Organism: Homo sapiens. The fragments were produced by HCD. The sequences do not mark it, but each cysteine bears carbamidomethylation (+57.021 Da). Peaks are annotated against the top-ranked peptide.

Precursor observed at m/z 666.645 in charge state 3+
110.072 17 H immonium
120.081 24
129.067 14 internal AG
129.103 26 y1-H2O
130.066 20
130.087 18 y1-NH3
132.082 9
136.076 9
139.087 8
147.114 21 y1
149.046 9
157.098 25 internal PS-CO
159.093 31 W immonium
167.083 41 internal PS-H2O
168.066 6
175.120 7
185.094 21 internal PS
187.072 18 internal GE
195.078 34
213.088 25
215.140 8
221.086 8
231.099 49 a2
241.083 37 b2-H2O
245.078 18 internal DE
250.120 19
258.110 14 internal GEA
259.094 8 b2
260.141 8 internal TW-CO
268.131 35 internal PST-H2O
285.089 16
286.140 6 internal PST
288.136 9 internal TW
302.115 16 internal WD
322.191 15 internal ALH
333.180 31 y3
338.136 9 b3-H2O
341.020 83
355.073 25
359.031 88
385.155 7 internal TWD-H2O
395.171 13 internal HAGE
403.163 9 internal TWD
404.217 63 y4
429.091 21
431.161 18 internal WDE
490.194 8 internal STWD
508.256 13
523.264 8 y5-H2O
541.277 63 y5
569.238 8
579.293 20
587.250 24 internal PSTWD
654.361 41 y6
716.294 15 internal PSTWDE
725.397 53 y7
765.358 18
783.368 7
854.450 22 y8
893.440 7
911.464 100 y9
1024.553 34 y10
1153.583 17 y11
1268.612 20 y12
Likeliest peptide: Q(deam)EPSTWDELGEALHAGEK
Conf.: 95%
PTMs: deamidation on Q1; Molecular formula: C86H128N22O33; Calculated mass: 1996.9014 Da; Order not fixed by the main ion series: Q1-E2, P3-W6, G16-E17